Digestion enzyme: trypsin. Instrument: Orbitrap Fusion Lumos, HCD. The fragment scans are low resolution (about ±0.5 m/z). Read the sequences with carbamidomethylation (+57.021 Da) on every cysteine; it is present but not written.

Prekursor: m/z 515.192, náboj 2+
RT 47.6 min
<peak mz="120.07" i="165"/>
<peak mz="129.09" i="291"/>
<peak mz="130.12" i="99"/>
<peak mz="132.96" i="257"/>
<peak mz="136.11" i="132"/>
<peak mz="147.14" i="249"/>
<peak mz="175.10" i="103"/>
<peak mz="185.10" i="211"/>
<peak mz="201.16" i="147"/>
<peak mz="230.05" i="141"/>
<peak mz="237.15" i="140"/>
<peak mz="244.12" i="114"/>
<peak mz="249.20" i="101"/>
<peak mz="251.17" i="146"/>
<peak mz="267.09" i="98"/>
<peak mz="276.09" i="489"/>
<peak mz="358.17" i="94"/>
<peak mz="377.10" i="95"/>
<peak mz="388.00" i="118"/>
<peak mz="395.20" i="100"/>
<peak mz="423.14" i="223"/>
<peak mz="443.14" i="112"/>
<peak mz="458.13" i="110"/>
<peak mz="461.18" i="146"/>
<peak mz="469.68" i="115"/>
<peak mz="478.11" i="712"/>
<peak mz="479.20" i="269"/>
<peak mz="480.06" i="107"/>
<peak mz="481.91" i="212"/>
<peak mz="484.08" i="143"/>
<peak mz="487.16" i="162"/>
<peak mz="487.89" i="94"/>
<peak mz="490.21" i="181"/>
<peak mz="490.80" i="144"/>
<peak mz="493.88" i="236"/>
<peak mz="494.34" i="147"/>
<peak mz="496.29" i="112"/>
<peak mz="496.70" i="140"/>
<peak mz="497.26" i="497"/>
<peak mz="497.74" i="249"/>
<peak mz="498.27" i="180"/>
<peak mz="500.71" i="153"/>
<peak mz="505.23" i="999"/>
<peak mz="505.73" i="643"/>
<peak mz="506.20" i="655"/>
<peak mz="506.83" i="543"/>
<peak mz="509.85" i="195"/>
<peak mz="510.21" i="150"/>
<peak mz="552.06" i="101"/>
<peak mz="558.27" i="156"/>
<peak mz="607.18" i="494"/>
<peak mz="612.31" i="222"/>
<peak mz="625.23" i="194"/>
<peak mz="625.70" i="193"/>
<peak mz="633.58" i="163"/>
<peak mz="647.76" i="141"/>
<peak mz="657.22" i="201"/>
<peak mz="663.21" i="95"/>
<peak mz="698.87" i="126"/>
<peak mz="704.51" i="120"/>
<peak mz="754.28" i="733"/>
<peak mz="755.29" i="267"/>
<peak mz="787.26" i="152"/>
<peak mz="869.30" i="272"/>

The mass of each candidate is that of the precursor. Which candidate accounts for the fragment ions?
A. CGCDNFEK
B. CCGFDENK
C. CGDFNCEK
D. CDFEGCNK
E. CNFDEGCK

Option D.

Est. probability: 0.99
Ions assigned:
120.07: F immonium
129.09: y_1-H2O+
132.96: a_1+
147.14: y_1+
244.12: y_2-NH3+
276.09: b_2+
395.20: a_3+
423.14: b_3+
461.18: y_4-NH3+
478.11: y_4+
479.20: y_4+ iso1
505.73: precursor-H2O++
552.06: b_4+
607.18: y_5+
754.28: y_6+
755.29: y_6+ iso1
869.30: y_7+